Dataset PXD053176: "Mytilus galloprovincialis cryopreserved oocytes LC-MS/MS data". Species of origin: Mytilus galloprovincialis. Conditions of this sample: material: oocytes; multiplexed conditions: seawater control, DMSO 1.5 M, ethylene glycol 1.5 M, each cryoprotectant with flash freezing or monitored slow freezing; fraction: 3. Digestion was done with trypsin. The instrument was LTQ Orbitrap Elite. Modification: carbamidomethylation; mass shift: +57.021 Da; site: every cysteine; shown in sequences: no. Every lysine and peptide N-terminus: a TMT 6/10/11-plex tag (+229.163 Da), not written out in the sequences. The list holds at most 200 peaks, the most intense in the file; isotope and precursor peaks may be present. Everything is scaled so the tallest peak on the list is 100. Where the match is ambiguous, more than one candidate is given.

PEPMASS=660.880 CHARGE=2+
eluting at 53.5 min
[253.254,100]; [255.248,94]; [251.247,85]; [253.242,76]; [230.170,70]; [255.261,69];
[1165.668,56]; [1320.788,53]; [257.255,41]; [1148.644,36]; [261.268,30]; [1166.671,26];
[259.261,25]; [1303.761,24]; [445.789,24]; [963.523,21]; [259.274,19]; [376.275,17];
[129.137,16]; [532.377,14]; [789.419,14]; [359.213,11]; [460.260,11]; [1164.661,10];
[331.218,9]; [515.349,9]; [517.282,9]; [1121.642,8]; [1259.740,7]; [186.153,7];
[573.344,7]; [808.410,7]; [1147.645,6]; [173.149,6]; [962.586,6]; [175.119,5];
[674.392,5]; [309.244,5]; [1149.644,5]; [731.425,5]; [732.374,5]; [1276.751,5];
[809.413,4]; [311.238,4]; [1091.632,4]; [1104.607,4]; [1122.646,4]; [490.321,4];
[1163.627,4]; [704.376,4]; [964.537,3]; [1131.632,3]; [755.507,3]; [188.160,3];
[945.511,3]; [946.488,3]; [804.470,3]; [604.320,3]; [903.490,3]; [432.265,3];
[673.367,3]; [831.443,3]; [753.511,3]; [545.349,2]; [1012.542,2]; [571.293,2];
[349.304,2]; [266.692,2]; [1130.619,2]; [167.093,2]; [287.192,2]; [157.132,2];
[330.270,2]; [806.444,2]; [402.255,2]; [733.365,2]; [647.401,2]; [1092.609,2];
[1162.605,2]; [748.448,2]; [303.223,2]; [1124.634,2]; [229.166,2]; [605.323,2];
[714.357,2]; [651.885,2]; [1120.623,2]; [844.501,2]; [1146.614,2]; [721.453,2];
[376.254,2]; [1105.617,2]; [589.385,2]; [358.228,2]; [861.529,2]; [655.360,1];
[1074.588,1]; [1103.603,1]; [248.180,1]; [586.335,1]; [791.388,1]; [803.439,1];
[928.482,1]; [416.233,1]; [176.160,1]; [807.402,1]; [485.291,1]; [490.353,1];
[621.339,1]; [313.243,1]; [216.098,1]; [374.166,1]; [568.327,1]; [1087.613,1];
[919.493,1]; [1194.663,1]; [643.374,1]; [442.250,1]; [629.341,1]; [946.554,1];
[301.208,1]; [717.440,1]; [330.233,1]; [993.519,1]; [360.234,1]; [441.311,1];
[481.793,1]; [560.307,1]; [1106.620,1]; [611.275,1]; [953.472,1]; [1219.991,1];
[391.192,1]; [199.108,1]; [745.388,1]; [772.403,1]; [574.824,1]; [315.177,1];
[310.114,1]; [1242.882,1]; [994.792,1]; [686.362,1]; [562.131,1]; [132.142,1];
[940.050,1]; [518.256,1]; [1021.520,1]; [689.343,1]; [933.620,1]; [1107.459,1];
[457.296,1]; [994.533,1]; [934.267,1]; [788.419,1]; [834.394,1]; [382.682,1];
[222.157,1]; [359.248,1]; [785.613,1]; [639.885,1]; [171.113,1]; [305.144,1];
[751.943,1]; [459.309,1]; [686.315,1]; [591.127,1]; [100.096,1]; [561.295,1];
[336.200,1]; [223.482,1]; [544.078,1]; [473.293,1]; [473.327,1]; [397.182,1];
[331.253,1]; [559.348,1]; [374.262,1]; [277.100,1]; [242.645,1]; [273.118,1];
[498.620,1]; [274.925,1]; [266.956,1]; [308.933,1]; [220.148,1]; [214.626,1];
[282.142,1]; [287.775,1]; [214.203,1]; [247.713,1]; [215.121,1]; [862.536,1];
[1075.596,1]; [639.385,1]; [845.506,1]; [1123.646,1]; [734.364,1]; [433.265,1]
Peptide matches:
- TADSQVNK (0.90)
Chemical formula: C50[13C]8H99N13[15N]2O19 | Bond coverage: 7 of 7 | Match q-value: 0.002 | Protein match: Mitochondria-eating protein C-terminal domain-containing protein (MGAL_10B048980, A0A8B6BW48) | Protein positions: 433-440 | Observed mass: 1319.745 Da
Fragment ions:
m/z 376.275: y1
m/z 490.321: y2
m/z 589.385: y3
m/z 717.440: y4
m/z 804.470: y5
m/z 919.493: y6
m/z 460.260: y6 2+
m/z 331.218: b1
m/z 402.255: b2
m/z 517.282: b3
m/z 604.320: b4
m/z 732.374: b5
m/z 831.443: b6
m/z 359.248: y1-NH3
m/z 473.293: y2-NH3
m/z 714.357: b5-H2O
m/z 303.223: a1
m/z 374.262: a2
m/z 704.376: a5
m/z 230.170: tag ion
m/z 129.137: reporter ion
m/z 605.323: b4 M+1